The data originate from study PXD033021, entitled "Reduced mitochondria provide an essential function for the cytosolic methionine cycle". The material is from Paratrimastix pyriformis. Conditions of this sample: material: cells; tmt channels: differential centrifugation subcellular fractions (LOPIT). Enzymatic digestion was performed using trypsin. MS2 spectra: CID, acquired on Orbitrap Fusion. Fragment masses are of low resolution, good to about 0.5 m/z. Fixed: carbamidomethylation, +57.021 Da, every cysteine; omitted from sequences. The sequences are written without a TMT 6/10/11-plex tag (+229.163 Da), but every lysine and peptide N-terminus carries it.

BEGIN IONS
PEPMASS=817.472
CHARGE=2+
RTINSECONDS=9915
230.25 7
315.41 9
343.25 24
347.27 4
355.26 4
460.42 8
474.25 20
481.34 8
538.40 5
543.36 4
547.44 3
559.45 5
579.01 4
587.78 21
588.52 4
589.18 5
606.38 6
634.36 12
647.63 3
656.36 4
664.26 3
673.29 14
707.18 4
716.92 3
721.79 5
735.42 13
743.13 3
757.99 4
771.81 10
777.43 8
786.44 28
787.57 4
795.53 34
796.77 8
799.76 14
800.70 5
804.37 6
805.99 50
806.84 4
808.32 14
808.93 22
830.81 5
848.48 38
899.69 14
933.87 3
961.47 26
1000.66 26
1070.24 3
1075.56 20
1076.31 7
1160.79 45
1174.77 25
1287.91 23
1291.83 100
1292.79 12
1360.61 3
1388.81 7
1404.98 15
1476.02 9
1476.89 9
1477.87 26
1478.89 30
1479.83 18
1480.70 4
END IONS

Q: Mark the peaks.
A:
315.41 → a1
343.25 → b1
347.27 → y3
460.42 → y4
474.25 → b2
559.45 → y5
606.38 → a3
634.36 → b3
656.36 → y6-NH3
673.29 → y6
735.42 → b4
786.44 → y7
787.57 → y7 M+1
808.32 → precursor-H2O^2+
848.48 → b5
899.69 → y8
961.47 → b6
1000.66 → y9
1075.56 → b7
1160.79 → y10
1174.77 → b8
1287.91 → b9
1291.83 → y11
1292.79 → y11 M+1
1388.81 → b10

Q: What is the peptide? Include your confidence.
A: IMCTLLNVLTAR - secure

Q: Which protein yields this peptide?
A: acetyl-CoA C-acetyltransferase (PAPYR_10367, A0ABQ8U685), residues 358 to 369.